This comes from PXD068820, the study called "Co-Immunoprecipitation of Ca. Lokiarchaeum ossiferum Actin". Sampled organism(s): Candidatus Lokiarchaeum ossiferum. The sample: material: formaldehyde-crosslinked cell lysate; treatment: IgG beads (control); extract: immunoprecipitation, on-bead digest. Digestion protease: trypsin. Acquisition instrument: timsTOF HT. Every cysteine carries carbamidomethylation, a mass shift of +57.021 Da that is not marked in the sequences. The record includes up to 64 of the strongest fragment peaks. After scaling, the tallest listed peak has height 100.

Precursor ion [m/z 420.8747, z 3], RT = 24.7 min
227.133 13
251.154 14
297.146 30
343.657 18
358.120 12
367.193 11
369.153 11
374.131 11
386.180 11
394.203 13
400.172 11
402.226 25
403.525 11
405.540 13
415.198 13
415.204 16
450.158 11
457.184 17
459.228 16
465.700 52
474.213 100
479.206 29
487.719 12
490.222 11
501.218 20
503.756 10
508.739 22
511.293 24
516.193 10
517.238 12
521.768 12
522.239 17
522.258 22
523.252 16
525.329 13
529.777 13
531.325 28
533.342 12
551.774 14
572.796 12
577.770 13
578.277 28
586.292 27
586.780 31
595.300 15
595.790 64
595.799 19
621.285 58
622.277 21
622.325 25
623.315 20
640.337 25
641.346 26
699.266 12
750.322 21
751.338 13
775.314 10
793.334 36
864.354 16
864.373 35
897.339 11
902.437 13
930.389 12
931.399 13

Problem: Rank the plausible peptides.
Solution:
1. AMRDFENHLK	0.99

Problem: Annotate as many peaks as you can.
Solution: y6^2 394.20, prec-NH3^3 415.20, b4-NH3 457.18, b4 474.21, b8^2 501.22, y4 511.29, y8^2 529.78, y9-H2O^2 586.29, y9-NH3^2 586.78, y9^2 595.30, y9^2 M+1 595.80, b5 621.29, y5-H2O 622.33, y5-NH3 623.32, y5 640.34, b6 750.32, b7 864.37, y7 902.44

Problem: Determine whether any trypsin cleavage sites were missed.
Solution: n = 1; after R3.

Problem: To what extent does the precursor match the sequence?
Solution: Error -4.6 ppm vs. calculated m/z 420.8766.

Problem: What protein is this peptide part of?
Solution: AAA+ ATPase domain-containing protein (NEF87_004165, A0ABY6HWJ9), residues 397 to 406.